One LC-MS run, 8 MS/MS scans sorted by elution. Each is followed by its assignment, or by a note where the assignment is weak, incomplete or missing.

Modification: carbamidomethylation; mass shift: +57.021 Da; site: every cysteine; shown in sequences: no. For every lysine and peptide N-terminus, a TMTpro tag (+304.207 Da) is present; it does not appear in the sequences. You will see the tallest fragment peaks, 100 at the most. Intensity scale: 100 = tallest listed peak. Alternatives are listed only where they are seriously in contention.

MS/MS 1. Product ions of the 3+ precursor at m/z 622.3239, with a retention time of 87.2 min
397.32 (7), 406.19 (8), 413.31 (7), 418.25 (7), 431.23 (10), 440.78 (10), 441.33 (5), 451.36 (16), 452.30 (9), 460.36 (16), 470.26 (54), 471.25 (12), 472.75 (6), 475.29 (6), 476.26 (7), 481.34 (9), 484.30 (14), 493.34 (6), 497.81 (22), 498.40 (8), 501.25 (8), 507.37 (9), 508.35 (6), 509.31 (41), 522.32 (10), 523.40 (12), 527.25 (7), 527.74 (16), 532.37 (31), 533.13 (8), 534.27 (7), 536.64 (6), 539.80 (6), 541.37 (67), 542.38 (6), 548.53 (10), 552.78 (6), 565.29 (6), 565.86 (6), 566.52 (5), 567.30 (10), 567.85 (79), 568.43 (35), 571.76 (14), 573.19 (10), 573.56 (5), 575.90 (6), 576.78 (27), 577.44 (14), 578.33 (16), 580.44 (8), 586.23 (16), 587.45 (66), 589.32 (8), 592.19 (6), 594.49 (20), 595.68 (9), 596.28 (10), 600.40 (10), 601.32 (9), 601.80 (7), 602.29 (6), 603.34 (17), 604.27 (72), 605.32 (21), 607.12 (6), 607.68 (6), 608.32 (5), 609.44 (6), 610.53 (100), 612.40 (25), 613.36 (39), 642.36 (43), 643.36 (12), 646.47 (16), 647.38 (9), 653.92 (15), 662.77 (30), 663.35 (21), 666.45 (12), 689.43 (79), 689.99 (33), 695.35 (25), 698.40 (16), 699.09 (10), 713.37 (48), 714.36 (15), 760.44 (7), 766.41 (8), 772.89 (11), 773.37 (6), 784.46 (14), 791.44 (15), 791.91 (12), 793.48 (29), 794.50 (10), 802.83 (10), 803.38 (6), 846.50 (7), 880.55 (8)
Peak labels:
* 610.53 = y12(2+)
* 689.43 = b12-18(2+)
* 567.85 = b9-18(2+)
* 541.37 = y4 or b8(2+)
* 470.26 = y3
* 713.37 = y6
* 642.36 = y5
* 532.37 = b8-18(2+)
* 662.77 = b11(2+)
* 793.48 = b4
* 695.35 = y6-18
* 612.40 = b10(2+)
* 497.81 = b7(2+)
* 646.47 = b3
* 698.40 = b12(2+)
* 714.36 = y6 M+1
* 791.44 = b13(2+)
* 784.46 = y7
* 643.36 = y5 M+1
* 471.25 = y3 M+1
* 794.50 = b4 M+1
* 880.55 = b5
* 418.25 = b1
* 493.34 = y10(2+)
Suggested sequence: IDLFSGGSAATAWQH
Probability: 99%
Mods: only the fixed ones; Elemental formula: C78[13C]7H126N20[15N]2O25; Bonds covered: 11 of 14; Protein's organism: Streptomyces formicae; Peptide ends: one end was not made by the enzyme

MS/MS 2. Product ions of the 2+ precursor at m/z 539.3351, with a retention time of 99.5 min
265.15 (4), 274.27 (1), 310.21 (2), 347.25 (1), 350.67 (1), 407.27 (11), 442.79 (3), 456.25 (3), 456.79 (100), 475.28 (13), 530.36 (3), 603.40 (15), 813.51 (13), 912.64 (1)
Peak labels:
* 603.40 = b4
* 475.28 = y4
* 813.51 = b6
* 265.15 = y2
* 530.36 = parent-18(2+)
* 912.64 = b7
Suggested sequence: GAGLPIVF
Probability: 90%
Mods: only the fixed ones; Elemental formula: C46[13C]7H85N9[15N]2O12; Bonds covered: 3 of 7; Protein's organism: Streptomyces formicae; Peptide ends: one end was not made by the enzyme

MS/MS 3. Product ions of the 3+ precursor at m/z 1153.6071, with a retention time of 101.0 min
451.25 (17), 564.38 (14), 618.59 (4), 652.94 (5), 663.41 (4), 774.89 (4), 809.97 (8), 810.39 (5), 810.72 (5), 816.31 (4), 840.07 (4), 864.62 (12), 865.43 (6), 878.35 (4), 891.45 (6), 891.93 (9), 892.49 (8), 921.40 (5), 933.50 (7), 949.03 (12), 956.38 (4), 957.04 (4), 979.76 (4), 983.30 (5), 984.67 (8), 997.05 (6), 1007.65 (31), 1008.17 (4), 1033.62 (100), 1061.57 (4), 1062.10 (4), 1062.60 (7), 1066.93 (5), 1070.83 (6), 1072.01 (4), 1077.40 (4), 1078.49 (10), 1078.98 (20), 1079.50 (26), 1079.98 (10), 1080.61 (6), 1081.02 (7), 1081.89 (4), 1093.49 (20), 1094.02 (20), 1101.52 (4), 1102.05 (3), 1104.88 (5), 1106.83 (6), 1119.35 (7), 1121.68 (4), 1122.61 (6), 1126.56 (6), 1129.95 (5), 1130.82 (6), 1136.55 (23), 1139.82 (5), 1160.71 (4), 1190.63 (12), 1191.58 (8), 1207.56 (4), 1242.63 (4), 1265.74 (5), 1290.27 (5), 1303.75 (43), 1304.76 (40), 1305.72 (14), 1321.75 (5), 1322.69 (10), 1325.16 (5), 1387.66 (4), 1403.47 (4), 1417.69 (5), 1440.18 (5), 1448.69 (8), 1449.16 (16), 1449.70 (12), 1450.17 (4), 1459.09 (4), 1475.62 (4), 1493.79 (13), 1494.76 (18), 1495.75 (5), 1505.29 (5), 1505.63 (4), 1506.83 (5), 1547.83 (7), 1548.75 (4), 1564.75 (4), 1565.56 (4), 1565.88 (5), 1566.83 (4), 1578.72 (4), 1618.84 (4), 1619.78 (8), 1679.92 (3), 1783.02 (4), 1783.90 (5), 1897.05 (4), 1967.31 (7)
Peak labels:
* 1033.62 = a7
* 1303.75 = b9
* 1304.76 = b9 M+1
* 1079.50 = y7
* 1078.98 = y18(2+)
* 451.25 = y1
* 564.38 = y2
* 1493.79 = y12
* 1322.69 = y10
* 891.93 = b13(2+)
* 809.97 = b12(2+)
* 1547.83 = b11
* 933.50 = b6
* 1062.60 = y7-17
* 1265.74 = y9
* 1564.75 = y13
* 1618.84 = b12
* 1565.56 = y13 M+1
* 1548.75 = b11 M+1
Suggested sequence: LAEVTDQELPFAYLANGGGETIDN(+0.98)ALK
Probability: 70%
Close rivals: LAEVTDQELPFAYLAN(+0.98)GGGETIDNALK (confidence 20%)
Protein's organism: Streptomyces formicae

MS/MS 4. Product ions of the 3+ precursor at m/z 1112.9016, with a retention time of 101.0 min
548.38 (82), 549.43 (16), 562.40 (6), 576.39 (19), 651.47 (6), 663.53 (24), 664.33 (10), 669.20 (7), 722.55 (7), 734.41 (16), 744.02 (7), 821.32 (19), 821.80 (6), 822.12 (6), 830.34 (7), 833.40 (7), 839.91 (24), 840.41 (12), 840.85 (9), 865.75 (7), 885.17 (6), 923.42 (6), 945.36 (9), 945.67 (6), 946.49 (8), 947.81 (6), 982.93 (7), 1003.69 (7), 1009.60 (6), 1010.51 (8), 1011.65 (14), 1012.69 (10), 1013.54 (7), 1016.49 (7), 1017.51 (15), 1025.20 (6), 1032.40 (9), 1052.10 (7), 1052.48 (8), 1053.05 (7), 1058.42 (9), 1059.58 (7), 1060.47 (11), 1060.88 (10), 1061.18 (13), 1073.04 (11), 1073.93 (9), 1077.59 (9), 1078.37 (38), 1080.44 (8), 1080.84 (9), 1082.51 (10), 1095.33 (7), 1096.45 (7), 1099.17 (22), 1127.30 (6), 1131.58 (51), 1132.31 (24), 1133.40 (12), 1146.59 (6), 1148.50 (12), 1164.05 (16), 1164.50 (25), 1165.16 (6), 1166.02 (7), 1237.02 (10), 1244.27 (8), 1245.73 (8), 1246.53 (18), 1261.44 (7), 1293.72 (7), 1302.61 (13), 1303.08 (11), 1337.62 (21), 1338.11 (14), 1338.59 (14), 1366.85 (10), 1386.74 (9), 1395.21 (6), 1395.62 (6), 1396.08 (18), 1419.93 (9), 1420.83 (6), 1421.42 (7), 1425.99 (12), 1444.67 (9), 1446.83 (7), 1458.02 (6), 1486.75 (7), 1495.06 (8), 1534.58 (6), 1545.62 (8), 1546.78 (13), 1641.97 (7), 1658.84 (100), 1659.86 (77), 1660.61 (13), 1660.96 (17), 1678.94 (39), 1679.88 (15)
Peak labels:
* 1658.84 = b12
* 548.38 = y2
* 1659.86 = b12 M+1
* 1678.94 = y13
* 663.53 = y3
* 839.91 = y13(2+)
* 1337.62 = b22(2+)
* 576.39 = b3
* 734.41 = y4 or y10(2+)
* 549.43 = y2 M+1
* 1164.05 = b19(2+)
* 1679.88 = y13 M+1
* 1366.85 = y9
* 1444.67 = b10
* 1010.51 = y6
* 1245.73 = b20(2+)
* 1545.62 = b11
* 1395.21 = b23(2+)
Suggested sequence: EAAPEPDDEWTLPGGTAWVYLADPK
Probability: 90%
Mods: only the fixed ones; Elemental formula: C141[13C]14H228N30[15N]4O47; Bonds covered: 9 of 24; Protein's organism: Streptomyces formicae; Peptide ends: one end was not made by the enzyme

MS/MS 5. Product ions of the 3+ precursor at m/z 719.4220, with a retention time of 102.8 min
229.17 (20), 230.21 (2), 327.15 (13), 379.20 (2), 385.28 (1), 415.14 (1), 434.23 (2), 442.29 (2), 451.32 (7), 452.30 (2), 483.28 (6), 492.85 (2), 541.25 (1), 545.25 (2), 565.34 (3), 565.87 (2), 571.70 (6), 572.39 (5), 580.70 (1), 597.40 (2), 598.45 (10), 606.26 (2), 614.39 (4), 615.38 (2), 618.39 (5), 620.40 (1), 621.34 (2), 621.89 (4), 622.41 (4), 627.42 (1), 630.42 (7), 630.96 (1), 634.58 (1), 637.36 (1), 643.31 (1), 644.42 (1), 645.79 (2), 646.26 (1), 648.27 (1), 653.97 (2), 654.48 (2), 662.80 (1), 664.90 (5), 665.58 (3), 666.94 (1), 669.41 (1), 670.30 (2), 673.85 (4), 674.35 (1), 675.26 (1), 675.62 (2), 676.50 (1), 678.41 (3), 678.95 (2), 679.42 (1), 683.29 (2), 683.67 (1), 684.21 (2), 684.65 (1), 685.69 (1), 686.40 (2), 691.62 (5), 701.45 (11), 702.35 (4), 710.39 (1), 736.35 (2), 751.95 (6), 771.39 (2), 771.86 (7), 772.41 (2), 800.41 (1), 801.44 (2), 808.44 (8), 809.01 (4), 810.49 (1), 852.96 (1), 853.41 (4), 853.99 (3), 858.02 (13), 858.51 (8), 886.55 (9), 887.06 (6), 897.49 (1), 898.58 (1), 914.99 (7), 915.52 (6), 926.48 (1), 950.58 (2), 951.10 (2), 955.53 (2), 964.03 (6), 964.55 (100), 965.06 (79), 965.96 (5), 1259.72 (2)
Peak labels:
* 964.55 = b18(2+)
* 229.17 = y2
* 858.02 = b15(2+)
* 886.55 = b16(2+)
* 808.44 = b14(2+)
* 914.99 = b17(2+)
* 630.42 = b10(2+)
* 751.95 = b13(2+)
* 664.90 = b11-18(2+)
* 673.85 = b11(2+)
* 654.48 = y7
* 1259.72 = b10
* 442.29 = y5
* 434.23 = b1
Suggested sequence: EPLTGTVSAVSVGIVGGVPL
Probability: 90%
Mods: only the fixed ones; Elemental formula: C91[13C]7H167N21[15N]2O30; Bonds covered: 9 of 19; Protein's organism: Streptomyces formicae; Peptide ends: one end was not made by the enzyme

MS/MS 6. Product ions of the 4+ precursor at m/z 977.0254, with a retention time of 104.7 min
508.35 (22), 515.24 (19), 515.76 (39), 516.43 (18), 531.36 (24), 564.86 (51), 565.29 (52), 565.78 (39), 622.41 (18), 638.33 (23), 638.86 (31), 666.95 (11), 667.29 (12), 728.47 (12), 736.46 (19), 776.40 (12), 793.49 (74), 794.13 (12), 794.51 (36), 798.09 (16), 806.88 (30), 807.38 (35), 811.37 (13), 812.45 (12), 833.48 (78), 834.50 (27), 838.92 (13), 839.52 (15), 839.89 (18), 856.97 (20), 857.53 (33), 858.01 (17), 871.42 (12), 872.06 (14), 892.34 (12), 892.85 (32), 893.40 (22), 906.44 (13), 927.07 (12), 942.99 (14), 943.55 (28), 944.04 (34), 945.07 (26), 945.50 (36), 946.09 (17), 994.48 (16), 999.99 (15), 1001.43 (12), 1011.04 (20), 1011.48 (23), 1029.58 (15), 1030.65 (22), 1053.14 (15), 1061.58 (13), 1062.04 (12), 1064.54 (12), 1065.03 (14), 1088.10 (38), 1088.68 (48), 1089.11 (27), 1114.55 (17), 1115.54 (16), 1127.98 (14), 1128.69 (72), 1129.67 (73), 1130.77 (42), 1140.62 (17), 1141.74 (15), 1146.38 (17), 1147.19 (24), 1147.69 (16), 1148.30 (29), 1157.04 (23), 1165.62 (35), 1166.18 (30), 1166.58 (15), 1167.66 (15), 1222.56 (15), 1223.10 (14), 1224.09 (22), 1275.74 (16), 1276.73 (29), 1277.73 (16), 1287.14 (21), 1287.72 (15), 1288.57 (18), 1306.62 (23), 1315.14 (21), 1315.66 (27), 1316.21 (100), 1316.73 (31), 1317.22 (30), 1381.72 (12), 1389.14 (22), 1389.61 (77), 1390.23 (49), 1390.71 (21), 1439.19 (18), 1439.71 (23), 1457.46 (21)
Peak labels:
* 833.48 = b5
* 793.49 = y5
* 1128.69 = b8
* 834.50 = b5 M+1
* 1147.19 = b19(2+)
* 531.36 = b2
* 508.35 = y2
* 1315.14 = y23(2+)
* 736.46 = y4
* 622.41 = y3
* 1140.62 = y8
* 1114.55 = y19(2+)
* 1275.74 = b9 or b22(2+)
* 1141.74 = y8 M+1
* 1222.56 = y21(2+) or y9-17
* 1029.58 = b7
* 942.99 = y16(2+)
* 906.44 = y6
Suggested sequence: IISTNPVVFGQDTTEITATGVTDVFSLGNNGK isolated at M+1
Probability: 40%
Close rivals: IISTN(+0.98)PVVFGQDTTEITATGVTDVFSLGNNGK (confidence 20%); IISTNPVVFGQ(+0.98)DTTEITATGVTDVFSLGNNGK (confidence 15%)

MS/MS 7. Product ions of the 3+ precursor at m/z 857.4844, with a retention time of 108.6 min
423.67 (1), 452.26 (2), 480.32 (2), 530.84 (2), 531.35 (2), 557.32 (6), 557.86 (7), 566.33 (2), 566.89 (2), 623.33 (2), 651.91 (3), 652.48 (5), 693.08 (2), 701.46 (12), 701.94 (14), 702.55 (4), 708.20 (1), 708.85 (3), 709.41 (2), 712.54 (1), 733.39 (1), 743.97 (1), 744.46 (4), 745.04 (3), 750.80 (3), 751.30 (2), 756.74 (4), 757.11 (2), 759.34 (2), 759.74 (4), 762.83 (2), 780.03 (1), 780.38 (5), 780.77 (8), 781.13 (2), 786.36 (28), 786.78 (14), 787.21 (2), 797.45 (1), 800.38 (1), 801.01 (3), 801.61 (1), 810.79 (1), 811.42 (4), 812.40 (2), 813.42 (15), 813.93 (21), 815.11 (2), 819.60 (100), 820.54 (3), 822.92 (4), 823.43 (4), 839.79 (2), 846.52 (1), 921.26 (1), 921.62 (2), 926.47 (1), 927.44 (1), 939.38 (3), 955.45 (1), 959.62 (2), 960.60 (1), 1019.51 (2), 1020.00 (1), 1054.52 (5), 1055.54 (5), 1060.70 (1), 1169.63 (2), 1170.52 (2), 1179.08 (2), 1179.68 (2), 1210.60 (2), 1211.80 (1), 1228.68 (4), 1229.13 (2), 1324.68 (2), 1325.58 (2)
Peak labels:
* 813.93 = b13-18(2+)
* 701.46 = b11(2+)
* 1054.52 = y10
* 822.92 = b13(2+)
* 811.42 = y8-18
* 959.62 = b6
* 812.40 = y8-18 M+1
* 531.35 = b2-18
* 960.60 = b6 M+1
Suggested sequence: FPALLITANGVDQPVTLTEAVP
Probability: 90%
Mods: only the fixed ones; Elemental formula: C112[13C]7H193N25[15N]2O35; Bonds covered: 4 of 21; Protein's organism: Streptomyces formicae; Peptide ends: one end was not made by the enzyme

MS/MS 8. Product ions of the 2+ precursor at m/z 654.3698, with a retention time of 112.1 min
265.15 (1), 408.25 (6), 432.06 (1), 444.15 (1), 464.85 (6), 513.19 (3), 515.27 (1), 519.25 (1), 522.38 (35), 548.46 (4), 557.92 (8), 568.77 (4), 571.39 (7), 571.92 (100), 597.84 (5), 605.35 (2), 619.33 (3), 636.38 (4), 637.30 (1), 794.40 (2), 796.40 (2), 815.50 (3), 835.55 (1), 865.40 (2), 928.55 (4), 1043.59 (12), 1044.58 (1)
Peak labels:
* 1043.59 = b6
* 928.55 = b5
* 815.50 = b4
* 1044.58 = b6 M+1
* 265.15 = y2
Suggested sequence: WNPILDVF
Probability: 90%
Mods: only the fixed ones; Elemental formula: C58[13C]7H95N11[15N]2O15; Bonds covered: 3 of 7; Peptide ends: one end was not made by the enzyme

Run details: The sample derives from Streptomyces formicae. Experimental condition: material: whole-cell biomass; medium: SFM agar; time: 5 days growth. Peptides were produced with trypsin as the protease. Spectra from Orbitrap Eclipse, fragmentation method CID. Fragments were measured at unit resolution, so match them within 0.5 m/z.